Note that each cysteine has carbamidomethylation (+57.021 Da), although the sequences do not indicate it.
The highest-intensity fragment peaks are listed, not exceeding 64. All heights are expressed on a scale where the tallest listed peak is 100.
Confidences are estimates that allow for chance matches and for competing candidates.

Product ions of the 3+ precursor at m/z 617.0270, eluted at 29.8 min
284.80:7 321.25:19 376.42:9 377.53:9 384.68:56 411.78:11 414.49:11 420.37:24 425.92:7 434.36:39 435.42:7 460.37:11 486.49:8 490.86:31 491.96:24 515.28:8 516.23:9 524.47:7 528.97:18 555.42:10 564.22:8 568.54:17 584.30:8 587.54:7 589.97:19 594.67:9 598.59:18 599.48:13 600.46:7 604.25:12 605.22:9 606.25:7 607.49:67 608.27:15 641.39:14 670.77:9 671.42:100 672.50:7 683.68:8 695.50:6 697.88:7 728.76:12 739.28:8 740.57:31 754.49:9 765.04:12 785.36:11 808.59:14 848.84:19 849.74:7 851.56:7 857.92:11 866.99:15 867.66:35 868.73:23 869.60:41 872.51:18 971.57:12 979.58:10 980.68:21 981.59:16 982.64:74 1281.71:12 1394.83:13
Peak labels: y6++ at 384.68, y7 +T at 869.60, y8 +L at 982.64, b5 at 598.59, b7 +VG at 754.49, b8 +L at 867.66, b8++ at 434.36, b9 +L at 980.68, b9++ at 490.86, y4-H2O at 486.49, y7-H2O at 851.56, b9 iso1 at 981.59
Possible peptides:
  ILLEEVGLLTTYFLPK (90%)
Mods: none
Molecular formula: C90H145N17O24
Error: -3.1 ppm
Cleavages seen: 5 of 15
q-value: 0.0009
From protein: Transmembrane protein 62 (Tmem62, D6RH67)
Location: 290-305
Species: Mus musculus
Precursor neutral mass: 1848.059 Da

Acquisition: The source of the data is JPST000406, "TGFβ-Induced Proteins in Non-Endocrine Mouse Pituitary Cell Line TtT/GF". The sample material stems from Mus musculus. Recorded for this sample: strain: TtT/GF; material: cultured cells; silac mix: vehicle (light) and SB431542 TGFβ receptor I inhibitor (heavy); fraction: fraction 21. Digestion enzyme: trypsin. Instrument | LTQ Orbitrap. Fragments were measured at unit resolution, so match them within 0.5 m/z.